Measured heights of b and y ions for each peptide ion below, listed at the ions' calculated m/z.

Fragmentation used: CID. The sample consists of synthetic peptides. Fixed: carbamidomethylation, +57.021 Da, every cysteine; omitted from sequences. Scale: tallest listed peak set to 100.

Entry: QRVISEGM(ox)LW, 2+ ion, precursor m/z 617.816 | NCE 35
205.097 31 y1
285.167 7 b2
318.181 38 y2
357.201 1 b6²⁺
384.235 8 b3
385.711 3 b7²⁺
459.229 56 b8²⁺
465.217 6 y3
497.319 100 b4
515.771 84 b9²⁺
522.238 20 y4
553.787 1 y9²⁺
584.352 17 b5
651.281 11 y5
713.394 27 b6
738.313 81 y6
770.416 4 b7
851.397 8 y7
917.451 56 b8
950.465 9 y8
1030.535 64 b9
1106.566 1 y9

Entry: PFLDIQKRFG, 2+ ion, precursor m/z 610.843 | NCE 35
223.108 1 y2
245.128 48 b2
318.185 1 y5²⁺
358.213 19 b3
374.727 12 y6²⁺
379.209 35 y3
421.742 1 b7²⁺
432.240 9 y7²⁺
473.239 76 b4
488.782 88 y8²⁺
499.793 45 b8²⁺
507.304 45 y4
562.317 87 y9²⁺
573.327 33 b9²⁺
586.324 18 b5
635.362 62 y5
714.382 15 b6
748.446 86 y6
842.477 12 b7
863.473 100 y7
976.557 97 y8
998.578 2 b8
1123.626 12 y9

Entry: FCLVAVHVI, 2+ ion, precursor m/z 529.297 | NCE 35
231.170 5 y2
234.152 2 y4²⁺
308.106 69 b2
319.205 1 y6²⁺
368.229 46 y3
375.747 2 y7²⁺
414.215 32 b7²⁺
421.190 52 b3
463.749 100 b8²⁺
467.298 21 y4
520.259 98 b4
538.335 39 y5
591.296 15 b5
637.403 61 y6
690.364 28 b6
750.487 98 y7
827.423 13 b7
910.518 2 y8
926.492 15 b8

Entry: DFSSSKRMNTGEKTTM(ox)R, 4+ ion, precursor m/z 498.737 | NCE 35
175.119 4 y1
212.105 1 y3²⁺
218.120 1 y5³⁺
261.134 1 y6³⁺
262.628 1 y4²⁺
263.103 6 b2
270.136 1 b7³⁺
280.141 1 y7³⁺
322.154 3 y2
326.676 1 y5²⁺
350.135 1 b3
385.513 1 b10³⁺
391.197 1 y6²⁺
395.518 1 y10³⁺
404.521 2 b11³⁺
404.701 2 b7²⁺
419.708 3 y7²⁺
423.202 6 y3
437.167 2 b4
447.535 2 b12³⁺
447.552 2 y11³⁺
470.221 48 b8²⁺
470.232 48 y8²⁺
490.233 12 b13³⁺
490.250 12 y12³⁺
519.261 6 y13³⁺
524.199 8 b5
524.250 8 y4
527.243 5 b9²⁺
527.253 5 y9²⁺
548.271 8 y14³⁺
557.598 2 b15³⁺
577.282 55 y15³⁺
577.767 100 b10²⁺
592.774 2 y10²⁺
606.277 12 b11²⁺
606.610 12 b16³⁺
626.305 6 y16³⁺
652.294 2 b6
652.345 2 y5
670.799 3 b12²⁺
670.824 3 y11²⁺
734.846 10 b13²⁺
734.872 10 y12²⁺
778.388 1 y13²⁺
781.387 1 y6
785.370 1 b14²⁺
808.395 1 b7
835.894 1 b15²⁺
838.409 1 y7
865.420 1 y15²⁺
909.411 1 b16²⁺
939.435 1 b8
939.456 1 y8
1053.478 1 b9
1053.499 1 y9
1184.540 1 y10
1340.590 1 b12
1340.641 1 y11

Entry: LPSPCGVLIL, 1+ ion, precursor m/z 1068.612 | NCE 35
298.176 1 b3
358.270 1 y3
395.229 1 b4
457.338 1 y4
514.360 1 y5
555.260 3 b5
612.281 7 b6
674.391 1 y6
711.349 40 b7
771.443 35 y7
824.433 57 b8
858.475 10 y8
937.518 100 b9
955.528 8 y9

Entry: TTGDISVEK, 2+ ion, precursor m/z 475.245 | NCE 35
147.113 1 y1
203.103 26 b2
260.124 1 b3
276.155 2 y2
374.198 1 y7²⁺
375.151 4 b4
375.224 4 y3
424.722 5 y8²⁺
462.256 7 y4
488.235 3 b5
575.267 6 b6
575.340 6 y5
674.336 1 b7
690.367 4 y6
747.388 100 y7
803.378 2 b8
848.436 3 y8

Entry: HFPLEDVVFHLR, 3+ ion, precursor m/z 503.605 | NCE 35
175.119 3 y1
213.135 5 y3²⁺
248.139 1 b4²⁺
285.135 54 b2
286.669 20 y4²⁺
288.203 10 y2
312.661 2 b5²⁺
336.203 24 y5²⁺
370.174 7 b6²⁺
382.187 1 b3
385.737 32 y6²⁺
419.708 15 b7²⁺
425.262 33 y3
443.251 10 y7²⁺
469.243 7 b8²⁺
495.271 10 b4
564.314 2 y9²⁺
572.330 80 y4
611.306 9 b10²⁺
612.840 100 y10²⁺
624.314 9 b5
671.399 40 y5
686.375 43 y11²⁺
739.341 51 b6
770.467 3 y6
838.409 39 b7
885.494 3 y7
937.478 13 b8
1014.537 3 y8
1084.546 2 b9
1127.621 1 y9

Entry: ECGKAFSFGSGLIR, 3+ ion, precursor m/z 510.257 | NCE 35
175.119 5 y1
201.147 2 y3²⁺
229.658 1 y4²⁺
238.102 1 b4²⁺
273.174 15 y5²⁺
273.621 15 b5²⁺
288.203 19 y2
290.081 3 b2
301.685 12 y6²⁺
347.102 1 b3
347.155 1 b6²⁺
375.219 22 y7²⁺
401.287 22 y3
418.735 18 y8²⁺
458.309 63 y4
464.205 6 b8²⁺
475.197 4 b4
492.269 25 y9²⁺
492.716 42 b9²⁺
527.788 16 y10²⁺
536.232 4 b10²⁺
545.341 47 y5
546.234 19 b5
564.743 2 b11²⁺
591.835 4 y11²⁺
602.362 100 y6
620.346 42 y12²⁺
621.285 12 b12²⁺
693.302 2 b6
700.361 3 y13²⁺
749.430 13 y7
780.334 3 b7
836.462 6 y8
927.403 1 b8
983.531 1 y9
984.424 1 b9
1054.568 1 y10
1071.456 1 b10
1182.663 1 y11
1241.562 1 b12

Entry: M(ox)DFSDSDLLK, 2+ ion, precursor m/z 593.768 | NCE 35
260.197 5 y2
263.070 30 b2
288.174 1 y5²⁺
373.281 7 y3
389.203 1 y7²⁺
410.138 45 b3
462.737 2 y8²⁺
488.308 5 y4
497.170 7 b4
520.251 1 y9²⁺
575.340 27 y5
612.197 6 b5
690.367 30 y6
699.229 1 b6
777.399 100 y7
814.256 4 b7
924.467 60 y8
927.340 5 b8
1039.494 10 y9
1040.424 12 b9

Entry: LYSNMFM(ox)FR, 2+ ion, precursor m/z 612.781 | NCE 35
175.119 2 y1
277.155 20 b2
322.187 12 y2
364.187 7 b3
374.169 1 y5²⁺
431.191 1 y6²⁺
469.223 13 y3
474.707 15 y7²⁺
478.230 3 b4
556.239 10 y8²⁺
616.291 2 y4
747.332 11 y5
756.339 4 b6
861.375 16 y6
903.374 5 b7
948.407 100 y7
1050.442 4 b8
1111.470 3 y8

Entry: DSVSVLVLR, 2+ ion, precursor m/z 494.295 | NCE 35
175.119 12 y1
203.066 8 b2
288.203 34 y2
300.216 1 y5²⁺
302.135 15 b3
343.732 1 y6²⁺
387.271 48 y3
389.167 13 b4
393.266 15 y7²⁺
436.782 1 y8²⁺
488.235 4 b5
500.355 69 y4
599.424 28 y5
601.319 22 b6
686.456 100 y6
700.388 23 b7
785.524 20 y7
813.472 7 b8
872.556 1 y8

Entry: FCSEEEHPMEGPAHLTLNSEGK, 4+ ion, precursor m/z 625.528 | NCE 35
204.134 6 y2
210.608 1 y4²⁺
308.106 40 b2
333.177 1 y3
333.514 1 y9³⁺
357.193 1 y10³⁺
389.544 1 y11³⁺
395.138 3 b3
408.551 1 y12³⁺
420.209 2 y4
431.237 2 y8²⁺
451.565 1 y13³⁺
495.245 1 y14³⁺
499.767 9 y9²⁺
524.181 3 b4
527.596 29 y15³⁺
534.252 6 y5
535.285 4 y10²⁺
573.282 9 y16³⁺
574.213 3 b9²⁺
584.577 20 b15³⁺
612.323 28 y12²⁺
616.297 9 y17³⁺
618.259 1 b16³⁺
638.734 2 b10²⁺
647.336 13 y6
655.954 1 b17³⁺
659.311 15 y18³⁺
667.245 10 b11²⁺
676.844 7 y13²⁺
693.968 3 b18³⁺
702.325 13 y19³⁺
715.771 1 b12²⁺
722.979 17 b19³⁺
731.336 10 y20³⁺
742.364 11 y14²⁺
748.384 56 y7
751.290 10 b13²⁺
765.993 16 b20³⁺
782.266 6 b6
784.679 100 y21³⁺
785.000 100 b21³⁺
790.891 72 y15²⁺
819.819 9 b14²⁺
861.468 24 y8
876.361 1 b15²⁺
919.325 10 b7
923.941 3 y17²⁺
926.885 1 b16²⁺
983.427 1 b17²⁺
988.463 3 y18²⁺
998.527 1 y9
1016.378 1 b8
1040.449 1 b18²⁺
1069.564 1 y10
1083.965 2 b19²⁺
1096.500 1 y20²⁺
1147.418 1 b9
1166.616 1 y11
1176.515 1 y21²⁺
1176.997 1 b21²⁺
1223.638 1 y12
1276.461 1 b10
1333.482 1 b11
1352.680 1 y13
1483.721 1 y14
1501.572 1 b13